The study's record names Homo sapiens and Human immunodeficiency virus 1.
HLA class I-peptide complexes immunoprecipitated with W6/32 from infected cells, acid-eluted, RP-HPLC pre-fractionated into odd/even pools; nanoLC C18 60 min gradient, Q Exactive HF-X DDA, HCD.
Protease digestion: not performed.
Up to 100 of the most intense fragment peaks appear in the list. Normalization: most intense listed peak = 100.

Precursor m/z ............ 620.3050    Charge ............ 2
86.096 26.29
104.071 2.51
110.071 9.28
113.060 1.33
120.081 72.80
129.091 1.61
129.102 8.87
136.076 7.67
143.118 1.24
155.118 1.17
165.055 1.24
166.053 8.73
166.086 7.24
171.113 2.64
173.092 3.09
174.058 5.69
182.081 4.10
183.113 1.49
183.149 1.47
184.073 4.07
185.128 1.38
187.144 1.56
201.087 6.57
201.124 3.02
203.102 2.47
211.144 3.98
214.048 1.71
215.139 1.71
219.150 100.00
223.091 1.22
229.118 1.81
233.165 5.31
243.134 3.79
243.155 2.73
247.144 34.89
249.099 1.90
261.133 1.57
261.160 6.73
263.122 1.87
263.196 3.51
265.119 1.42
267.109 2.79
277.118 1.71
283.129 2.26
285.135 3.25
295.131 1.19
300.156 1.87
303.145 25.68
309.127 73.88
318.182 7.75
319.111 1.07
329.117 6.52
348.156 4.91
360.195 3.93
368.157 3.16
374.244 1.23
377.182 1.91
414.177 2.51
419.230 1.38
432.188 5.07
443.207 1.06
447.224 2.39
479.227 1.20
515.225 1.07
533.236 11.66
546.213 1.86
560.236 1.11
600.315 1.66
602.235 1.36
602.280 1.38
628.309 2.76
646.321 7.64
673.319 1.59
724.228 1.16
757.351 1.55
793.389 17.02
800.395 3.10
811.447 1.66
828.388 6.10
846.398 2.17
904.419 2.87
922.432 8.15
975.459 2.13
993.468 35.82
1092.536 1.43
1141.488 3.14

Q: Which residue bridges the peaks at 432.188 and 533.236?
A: The separation is 101.048, consistent with threonine (T) at residue mass 101.048.

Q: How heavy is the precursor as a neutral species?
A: (m/z − 1.00728) × 2 = 1238.595 Da.

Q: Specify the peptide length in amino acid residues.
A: Its length is 10 residues.

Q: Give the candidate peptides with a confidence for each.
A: FVAEFLTEHF
Estimated confidence: near certain, 99%

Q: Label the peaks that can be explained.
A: [(86.096, "Imm-L/I"), (110.071, "Imm-H"), (120.081, "Imm-F"), (143.118, "int. VA-CO"), (166.086, "y1"), (171.113, "int. VA"), (173.092, "int. AE-CO"), (187.144, "int. LT-CO"), (201.087, "int. AE"), (215.139, "int. LT"), (219.150, "a2"), (233.165, "int. FL-CO"), (247.144, "b2"), (249.099, "int. EH-H2O"), (261.160, "int. FL"), (267.109, "int. EH"), (277.118, "int. EF"), (285.135, "y2-H2O"), (300.156, "int. VAE"), (303.145, "y2"), (318.182, "b3"), (348.156, "int. AEF"), (368.157, "int. TEH"), (414.177, "y3-H2O"), (419.230, "a4"), (432.188, "y3"), (447.224, "b4"), (515.225, "y4-H2O"), (533.236, "y4"), (628.309, "y5-H2O"), (646.321, "y5"), (793.389, "y6"), (904.419, "y7-H2O"), (922.432, "y7"), (975.459, "y8-H2O"), (993.468, "y8"), (1092.536, "y9")]

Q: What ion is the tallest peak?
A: m/z 219.150: a2, the first 2 residues (FV), charge 1+, minus CO.

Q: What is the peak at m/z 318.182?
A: m/z 318.182, ion b3, the first 3 residues (FVA), charge 1+.